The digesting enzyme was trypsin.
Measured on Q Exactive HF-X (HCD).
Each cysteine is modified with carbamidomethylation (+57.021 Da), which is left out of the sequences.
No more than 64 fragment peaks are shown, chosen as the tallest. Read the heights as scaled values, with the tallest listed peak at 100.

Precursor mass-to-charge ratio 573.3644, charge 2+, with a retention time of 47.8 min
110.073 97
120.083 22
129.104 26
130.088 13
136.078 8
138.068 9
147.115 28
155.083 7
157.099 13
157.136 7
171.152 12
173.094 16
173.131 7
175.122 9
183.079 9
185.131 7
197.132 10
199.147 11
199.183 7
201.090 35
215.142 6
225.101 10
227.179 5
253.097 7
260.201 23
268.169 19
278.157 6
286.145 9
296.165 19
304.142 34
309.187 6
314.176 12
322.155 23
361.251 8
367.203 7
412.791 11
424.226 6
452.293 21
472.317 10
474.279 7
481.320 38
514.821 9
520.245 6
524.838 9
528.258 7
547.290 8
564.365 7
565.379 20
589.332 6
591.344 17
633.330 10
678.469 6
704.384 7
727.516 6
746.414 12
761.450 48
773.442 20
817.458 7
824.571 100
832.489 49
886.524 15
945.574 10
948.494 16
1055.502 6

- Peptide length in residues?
  Peptide length = 11 residues.

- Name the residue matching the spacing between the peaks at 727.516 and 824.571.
  For a gap of 97.055, the match is proline (P), with residue mass 97.053.

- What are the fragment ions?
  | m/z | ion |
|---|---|
| 110.073 | immonium H |
| 129.104 | y1-H2O |
| 130.088 | y1-NH3 |
| 147.115 | y1 |
| 157.099 | a2 |
| 157.136 | AL-CO internal |
| 185.131 | AL internal |
| 197.132 | PV internal |
| 199.183 | IL-CO internal |
| 225.101 | SH internal |
| 227.179 | IL internal |
| 260.201 | y2 |
| 268.169 | PVA internal |
| 304.142 | b3-H2O |
| 322.155 | b3 |
| 412.791 | y8++ |
| 452.293 | PVALA internal |
| 481.320 | y9++ |
| 524.838 | y10++ |
| 565.379 | PVALAI internal |
| 727.516 | y7 |
| 773.442 | b8 |
| 824.571 | y8 |
| 886.524 | b9 |

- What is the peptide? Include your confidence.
  PSHPVALAILK (almost certain, 99%)

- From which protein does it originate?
  Threonylcarbamoyl-AMP synthase (CNY62_06860, A0A1D2LBU3, Brochothrix thermosphacta), residues 127 to 137; number of other genes with the same peptide: 1.

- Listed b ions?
  b3, b8 and b9.

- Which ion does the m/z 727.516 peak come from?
  The ion y7 gives the peak at m/z 727.516; it corresponds to the last 7 residues (VALAILK), charge 1+.